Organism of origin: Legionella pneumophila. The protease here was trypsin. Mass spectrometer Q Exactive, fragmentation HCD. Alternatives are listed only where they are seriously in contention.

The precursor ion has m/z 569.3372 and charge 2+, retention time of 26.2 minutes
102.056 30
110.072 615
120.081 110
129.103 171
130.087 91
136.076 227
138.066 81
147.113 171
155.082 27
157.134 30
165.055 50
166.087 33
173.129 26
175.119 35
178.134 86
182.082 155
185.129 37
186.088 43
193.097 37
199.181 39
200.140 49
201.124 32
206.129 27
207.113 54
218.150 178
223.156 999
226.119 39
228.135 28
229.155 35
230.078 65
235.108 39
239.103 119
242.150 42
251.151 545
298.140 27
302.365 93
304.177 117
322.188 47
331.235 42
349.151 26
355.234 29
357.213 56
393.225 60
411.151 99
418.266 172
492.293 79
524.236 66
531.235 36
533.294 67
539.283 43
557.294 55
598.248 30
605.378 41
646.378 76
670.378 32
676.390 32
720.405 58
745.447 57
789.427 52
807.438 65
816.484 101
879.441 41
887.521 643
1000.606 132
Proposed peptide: HIAAVIDSLAK
P(correct): 99%
Precursor error: +3.9 ppm | Bond coverage: 10 of 10 | Precursor neutral mass: 1136.660 Da
Peak annotations: 110.072 immonium H | 129.103 y(1)-H2O | 130.087 y(1)-NH3 | 147.113 y(1) | 157.134 internal IA-CO | 185.129 internal IA | 200.140 y(2)-H2O | 201.124 y(2)-NH3 | 218.150 y(2) | 223.156 a(2) | 242.150 internal AAV | 251.151 b(2) | 304.177 b(3)-H2O | 322.188 b(3) | 331.235 y(3) | 355.234 internal IAAV | 393.225 b(4) | 418.266 y(4) | 492.293 b(5) | 533.294 y(5) | 605.378 b(6) | 646.378 y(6) | 720.405 b(7) | 745.447 y(7) | 789.427 b(8)-H2O | 807.438 b(8) | 816.484 y(8) | 887.521 y(9) | 1000.606 y(10)